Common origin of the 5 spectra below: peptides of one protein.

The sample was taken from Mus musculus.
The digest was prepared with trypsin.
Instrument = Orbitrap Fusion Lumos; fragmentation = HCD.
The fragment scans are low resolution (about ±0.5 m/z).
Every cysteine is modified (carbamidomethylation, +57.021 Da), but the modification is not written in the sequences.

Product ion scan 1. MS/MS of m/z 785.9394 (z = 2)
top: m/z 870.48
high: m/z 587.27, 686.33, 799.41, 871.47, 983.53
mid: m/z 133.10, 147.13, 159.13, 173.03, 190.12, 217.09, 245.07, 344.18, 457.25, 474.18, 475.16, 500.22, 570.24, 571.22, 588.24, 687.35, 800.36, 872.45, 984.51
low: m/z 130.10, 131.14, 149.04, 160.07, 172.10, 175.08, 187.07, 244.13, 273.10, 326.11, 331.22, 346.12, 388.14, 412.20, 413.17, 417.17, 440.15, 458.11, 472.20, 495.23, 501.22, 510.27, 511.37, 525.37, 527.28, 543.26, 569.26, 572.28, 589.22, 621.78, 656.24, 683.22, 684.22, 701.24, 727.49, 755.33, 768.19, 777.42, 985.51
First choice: MLTGNAIALVLGGGGAR [near certain, 99%]
What each peak is:
175.08: y1
217.09: a2
245.07: b2
344.18: y8²⁺
346.12: b3
417.17: y5
457.25: y6-NH3
474.18: y6
475.16: y6 M+1
500.22: b5-NH3
569.26: y7-H2O
570.24: b6-H2O or y7-NH3
571.22: b6-NH3
572.28: b6-NH3 M+1
587.27: y7
588.24: b6
589.22: b6 M+1
683.22: b7-H2O
684.22: b7-NH3
686.33: y8
687.35: y8 M+1
701.24: b7
755.33: b8-NH3
799.41: y9
800.36: y9 M+1
870.48: y10
871.47: y10 M+1
983.53: y11
984.51: b10
985.51: b10 M+1

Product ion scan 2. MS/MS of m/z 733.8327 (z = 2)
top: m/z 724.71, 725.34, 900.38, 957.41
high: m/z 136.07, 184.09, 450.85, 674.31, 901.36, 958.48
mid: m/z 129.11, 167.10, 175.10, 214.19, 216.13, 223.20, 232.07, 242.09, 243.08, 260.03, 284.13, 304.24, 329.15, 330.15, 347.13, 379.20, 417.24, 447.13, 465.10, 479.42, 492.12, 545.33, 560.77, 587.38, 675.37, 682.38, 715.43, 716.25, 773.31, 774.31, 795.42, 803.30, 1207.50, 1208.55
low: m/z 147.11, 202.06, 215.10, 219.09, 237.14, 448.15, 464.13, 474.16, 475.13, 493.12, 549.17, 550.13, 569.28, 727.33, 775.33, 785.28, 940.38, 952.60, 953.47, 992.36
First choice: QMSYGPEEQLER [near certain, 99%]
What each peak is:
136.07: immonium Y
175.10: y1
232.07: a2
242.09: b2-H2O
260.03: b2
304.24: y2
329.15: b3-H2O
347.13: b3
417.24: y3
450.85: y7²⁺
479.42: y8²⁺
492.12: b4-H2O
545.33: y4
549.17: b5-H2O
560.77: y9²⁺
674.31: y5
675.37: y5 M+1
724.71: precursor-H2O²⁺
785.28: y6-H2O
803.30: y6
900.38: y7
901.36: y7 M+1
940.38: y8-NH3
957.41: y8
958.48: y8 M+1
1207.50: y10
1208.55: y10 M+1

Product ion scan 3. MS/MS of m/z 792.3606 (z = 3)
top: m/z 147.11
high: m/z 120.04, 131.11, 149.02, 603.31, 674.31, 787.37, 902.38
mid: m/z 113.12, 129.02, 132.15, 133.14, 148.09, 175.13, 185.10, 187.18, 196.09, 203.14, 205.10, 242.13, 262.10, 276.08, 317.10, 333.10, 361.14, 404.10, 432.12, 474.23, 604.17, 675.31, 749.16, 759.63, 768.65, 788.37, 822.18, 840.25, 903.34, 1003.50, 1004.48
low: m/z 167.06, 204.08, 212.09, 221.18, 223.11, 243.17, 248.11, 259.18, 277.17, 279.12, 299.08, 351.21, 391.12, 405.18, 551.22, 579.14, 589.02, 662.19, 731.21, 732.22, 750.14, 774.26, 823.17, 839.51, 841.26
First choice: DCGVFTCPNSSFTDLAEIVSR [near certain, 99%]
What each peak is:
120.04: immonium F
167.06: b3²⁺
175.13: y1
248.11: a2
262.10: y2
276.08: b2
333.10: b3
361.14: y3
404.10: a4
432.12: b4
474.23: y4
551.22: a5
579.14: b5
603.31: y5
604.17: y5 M+1
662.19: b6-H2O
674.31: y6
675.31: y6 M+1
768.65: y14²⁺
787.37: y7
788.37: y7 M+1
822.18: b7-H2O
823.17: b7-H2O M+1
839.51: y15-H2O²⁺
840.25: b7
841.26: b7 M+1
902.38: y8
903.34: y8 M+1
1003.50: y9
1004.48: y9 M+1

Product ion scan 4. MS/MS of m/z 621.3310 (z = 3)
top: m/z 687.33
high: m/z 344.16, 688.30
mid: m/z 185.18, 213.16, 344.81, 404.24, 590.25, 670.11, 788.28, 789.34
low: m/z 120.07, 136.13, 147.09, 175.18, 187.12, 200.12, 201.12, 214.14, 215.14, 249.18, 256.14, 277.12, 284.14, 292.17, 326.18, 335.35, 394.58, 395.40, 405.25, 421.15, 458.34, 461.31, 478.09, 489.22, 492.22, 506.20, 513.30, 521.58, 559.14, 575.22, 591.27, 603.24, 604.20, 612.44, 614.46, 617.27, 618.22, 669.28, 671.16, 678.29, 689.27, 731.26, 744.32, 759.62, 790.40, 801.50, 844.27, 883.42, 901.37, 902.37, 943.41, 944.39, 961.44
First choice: IVLYQADGTLTPWTQR [near certain, 99%]
What each peak is:
136.13: immonium Y
175.18: y1
185.18: a2
213.16: b2
326.18: b3
344.16: y5²⁺
394.58: y6²⁺
404.24: y3
489.22: b4
590.25: y4
591.27: y4 M+1
617.27: b5
669.28: y5-H2O
687.33: y5
788.28: y6
789.34: y6 M+1
883.42: y7-H2O
901.37: y7
902.37: y7 M+1
943.41: b9-H2O
944.39: b9-H2O M+1
961.44: b9

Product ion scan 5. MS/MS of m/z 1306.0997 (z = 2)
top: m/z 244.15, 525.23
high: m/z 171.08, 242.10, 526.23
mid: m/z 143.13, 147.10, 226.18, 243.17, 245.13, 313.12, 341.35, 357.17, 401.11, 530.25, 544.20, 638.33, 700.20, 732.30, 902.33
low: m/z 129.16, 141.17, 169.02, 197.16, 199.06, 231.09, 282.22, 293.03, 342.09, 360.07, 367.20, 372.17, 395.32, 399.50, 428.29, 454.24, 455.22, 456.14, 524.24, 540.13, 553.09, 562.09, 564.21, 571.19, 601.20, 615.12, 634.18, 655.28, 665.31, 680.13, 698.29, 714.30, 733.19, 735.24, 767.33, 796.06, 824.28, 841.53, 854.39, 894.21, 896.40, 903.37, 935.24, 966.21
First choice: VAAVDDESDYQTEYEEELPAIPK [near certain, 99%]
What each peak is:
143.13: a2
147.10: y1
171.08: b2
226.18: y2-H2O
242.10: b3
244.15: y2
313.12: a4
341.35: b4
357.17: y3
525.23: y5
526.23: y5 M+1
571.19: b6
638.33: y6
700.20: b7
767.33: y7
896.40: y8
902.33: b9
903.37: b9 M+1

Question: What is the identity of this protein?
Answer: Patatin-like phospholipase domain-containing protein 7 (Pnpla7, A2AJ88).

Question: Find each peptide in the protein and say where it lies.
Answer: QMSYGPEEQLER (339-350), IVLYQADGTLTPWTQR (820-835), MLTGNAIALVLGGGGAR (942-958), DCGVFTCPNSSFTDLAEIVSR (1247-1267), VAAVDDESDYQTEYEEELPAIPK (1273-1295).

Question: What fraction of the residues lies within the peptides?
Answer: 89 of 1352 residues (7%).